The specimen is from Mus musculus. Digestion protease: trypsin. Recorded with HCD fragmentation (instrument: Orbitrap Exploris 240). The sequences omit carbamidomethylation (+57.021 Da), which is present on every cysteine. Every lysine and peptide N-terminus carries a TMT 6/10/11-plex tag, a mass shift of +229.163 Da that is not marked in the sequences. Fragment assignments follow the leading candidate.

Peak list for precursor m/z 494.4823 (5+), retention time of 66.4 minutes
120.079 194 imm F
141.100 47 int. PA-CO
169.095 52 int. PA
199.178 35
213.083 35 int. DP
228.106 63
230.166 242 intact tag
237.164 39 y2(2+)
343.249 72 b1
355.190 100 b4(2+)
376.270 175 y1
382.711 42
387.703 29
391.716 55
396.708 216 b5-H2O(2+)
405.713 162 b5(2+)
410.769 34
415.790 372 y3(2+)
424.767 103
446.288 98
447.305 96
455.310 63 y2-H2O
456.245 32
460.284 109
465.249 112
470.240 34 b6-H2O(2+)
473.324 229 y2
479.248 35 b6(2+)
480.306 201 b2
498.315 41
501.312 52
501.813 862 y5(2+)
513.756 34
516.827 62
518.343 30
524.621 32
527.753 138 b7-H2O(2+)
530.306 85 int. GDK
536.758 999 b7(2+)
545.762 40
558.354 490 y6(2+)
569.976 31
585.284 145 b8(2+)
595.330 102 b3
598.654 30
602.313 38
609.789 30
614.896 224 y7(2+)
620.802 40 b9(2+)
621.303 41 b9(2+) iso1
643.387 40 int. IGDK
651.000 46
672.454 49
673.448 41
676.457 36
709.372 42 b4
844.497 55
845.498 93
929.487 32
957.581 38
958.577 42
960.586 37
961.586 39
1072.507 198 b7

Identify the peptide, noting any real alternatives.
IHN(deam)NTFDPALIGDKPK (prob. 0.95) / IHNN(deam)TFDPALIGDKPK (prob. 0.05)
The site of the modification is ambiguous.

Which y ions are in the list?
y1, y2, y3, y5, y6 and y7.